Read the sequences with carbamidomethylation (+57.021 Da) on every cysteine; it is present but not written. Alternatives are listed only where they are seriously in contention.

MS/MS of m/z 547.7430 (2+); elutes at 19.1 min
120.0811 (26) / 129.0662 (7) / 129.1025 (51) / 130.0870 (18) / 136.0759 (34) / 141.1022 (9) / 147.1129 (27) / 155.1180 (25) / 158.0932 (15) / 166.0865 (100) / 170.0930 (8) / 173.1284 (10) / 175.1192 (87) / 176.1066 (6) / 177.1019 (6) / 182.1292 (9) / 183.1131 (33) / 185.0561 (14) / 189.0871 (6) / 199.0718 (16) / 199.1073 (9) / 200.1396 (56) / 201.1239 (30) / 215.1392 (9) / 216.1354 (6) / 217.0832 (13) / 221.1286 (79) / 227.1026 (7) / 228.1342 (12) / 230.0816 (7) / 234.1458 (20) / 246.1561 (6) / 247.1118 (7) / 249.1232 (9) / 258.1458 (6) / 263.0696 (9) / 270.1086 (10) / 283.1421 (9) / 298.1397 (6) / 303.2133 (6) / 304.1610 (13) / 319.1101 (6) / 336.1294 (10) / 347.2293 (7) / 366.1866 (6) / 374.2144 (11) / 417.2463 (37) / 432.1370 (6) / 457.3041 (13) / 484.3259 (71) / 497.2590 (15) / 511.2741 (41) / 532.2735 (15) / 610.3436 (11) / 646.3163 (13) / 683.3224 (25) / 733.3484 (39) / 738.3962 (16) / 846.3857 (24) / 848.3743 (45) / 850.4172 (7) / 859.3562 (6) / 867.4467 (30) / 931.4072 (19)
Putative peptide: VM(+15.99)DSNDLER
Conf.: very high
Modifications: oxidation on M2; Intensity explained: 26%; Backbone bonds with an ion: 7 of 8; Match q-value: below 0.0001; From protein: Large ribosomal subunit assembly factor BipA (typA, B4EZC1); Taxon: Proteus mirabilis; Residues the ladder does not order: V1-M2
Annotated peaks: 158.0932: y_1-NH3, 175.1192: y_1, 183.1131: b_2-CH4SO, 247.1118: b_2, 298.1397: b_3-CH4SO, 304.1610: y_2, 417.2463: y_3, 432.1370: int(DSND), 532.2735: y_4, 646.3163: y_5, 733.3484: y_6, 848.3743: y_7, 931.4072: y_8-CH4SO
Likely co-fragmented peptide: NIEQINHAR, 2+, precursor 547.79. Ions: 228.1342: b_2, 246.1561: y_2, 497.2590: y_4, 610.3436: y_5, 738.3962: y_6, 867.4467: y_7

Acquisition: Species listed for the study: Candida albicans and Proteus mirabilis HI4320. Experimental condition: strain: HI4320; medium: KBM cell culture medium; treatment: none (unconditioned medium); time: 5 h. The peptides come from proteins digested with trypsin. The data come from Q Exactive HF.